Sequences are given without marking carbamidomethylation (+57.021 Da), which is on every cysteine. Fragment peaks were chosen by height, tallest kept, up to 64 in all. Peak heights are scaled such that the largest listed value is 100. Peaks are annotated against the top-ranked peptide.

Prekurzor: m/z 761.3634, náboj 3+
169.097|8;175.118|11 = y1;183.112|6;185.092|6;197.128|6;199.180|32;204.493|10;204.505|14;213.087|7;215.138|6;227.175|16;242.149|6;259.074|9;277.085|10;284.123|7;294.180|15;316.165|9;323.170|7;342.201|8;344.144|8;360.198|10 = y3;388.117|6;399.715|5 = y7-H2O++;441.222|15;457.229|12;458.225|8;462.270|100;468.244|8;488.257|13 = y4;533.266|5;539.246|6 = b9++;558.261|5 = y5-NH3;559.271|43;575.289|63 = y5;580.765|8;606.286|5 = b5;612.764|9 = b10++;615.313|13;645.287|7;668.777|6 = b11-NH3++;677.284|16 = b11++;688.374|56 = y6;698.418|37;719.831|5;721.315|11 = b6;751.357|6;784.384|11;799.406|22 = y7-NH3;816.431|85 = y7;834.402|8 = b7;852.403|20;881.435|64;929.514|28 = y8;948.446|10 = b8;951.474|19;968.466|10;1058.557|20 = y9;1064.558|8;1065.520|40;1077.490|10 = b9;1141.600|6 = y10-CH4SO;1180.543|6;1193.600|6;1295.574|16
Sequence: KKM(+31.99)EGDLNEM(+15.99)EIQLSQANR
Chance of being right: 75%
Other candidates: something unlisted [25%]

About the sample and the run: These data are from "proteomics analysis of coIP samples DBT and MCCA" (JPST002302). The material is from Mus musculus. Proteolytic enzyme: trypsin. Which instrument and fragmentation? Q Exactive and HCD.